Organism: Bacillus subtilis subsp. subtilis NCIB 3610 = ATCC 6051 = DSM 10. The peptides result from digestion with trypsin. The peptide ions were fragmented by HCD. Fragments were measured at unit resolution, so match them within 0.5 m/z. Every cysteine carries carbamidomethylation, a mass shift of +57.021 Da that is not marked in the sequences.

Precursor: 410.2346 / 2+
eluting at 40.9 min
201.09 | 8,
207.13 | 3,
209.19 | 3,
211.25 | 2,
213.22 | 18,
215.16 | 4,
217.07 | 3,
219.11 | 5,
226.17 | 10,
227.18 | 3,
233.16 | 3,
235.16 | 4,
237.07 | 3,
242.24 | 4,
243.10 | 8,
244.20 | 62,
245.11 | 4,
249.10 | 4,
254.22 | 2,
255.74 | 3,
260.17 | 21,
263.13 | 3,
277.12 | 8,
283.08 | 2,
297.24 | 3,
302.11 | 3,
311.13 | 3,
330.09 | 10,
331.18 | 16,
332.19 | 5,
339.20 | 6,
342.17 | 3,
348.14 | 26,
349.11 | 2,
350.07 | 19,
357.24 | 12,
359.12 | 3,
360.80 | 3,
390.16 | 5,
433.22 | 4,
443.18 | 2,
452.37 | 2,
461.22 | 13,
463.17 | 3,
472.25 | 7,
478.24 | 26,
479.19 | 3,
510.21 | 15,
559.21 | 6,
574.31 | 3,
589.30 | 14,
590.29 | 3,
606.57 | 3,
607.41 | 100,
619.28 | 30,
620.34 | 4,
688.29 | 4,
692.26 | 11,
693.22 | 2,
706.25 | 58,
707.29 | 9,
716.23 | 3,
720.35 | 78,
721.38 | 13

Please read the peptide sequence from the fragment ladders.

Precursor at m/z 410.2346 and 2+, hence neutral mass 818.455 Da.

With water plus a proton (19.018) as the starting point, the y ladder from the C-terminus reads:
y2 244.20: +225.18 = a gap that could be K/Q + P
y3 357.24: +113.04 = L/I
y4 472.25: +115.01 = D
y5 619.28: +147.03 = F
y6 706.25: +86.97 = S
Going from the last y ion to the whole peptide (MH+): 113.21 = L/I

b ions in order from the N-terminus, measured from a proton (1.007):
b2 201.09: +200.08 = a gap that could be A + E, or L/I + S, or T + V
b3 348.14: +147.05 = F
b4 463.17: +115.03 = D
Subtract the last b ion from the whole peptide (MH+, less water): 338.28 = a stretch that the mass alone does not identify

Partial sequence: LSFDL[gap 225.18]. L stands for leucine or isoleucine, which have the same mass.

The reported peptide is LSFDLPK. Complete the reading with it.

PK weighs 225.148, for the gap of 225.18.
Total: 818.454 Da calculated, 818.455 Da from the precursor.

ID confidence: almost certain, 99%
Assigned peaks: 244.20 = y2, 706.25 = y6, 619.28 = y5, 348.14 = b3, 331.18 = b3-NH3, 357.24 = y3, 226.17 = y2-H2O, 330.09 = b3-H2O, 707.29 = y6 iso1, 201.09 = b2, 472.25 = y4, 339.20 = y3-H2O, 620.34 = y5 iso1, 463.17 = b4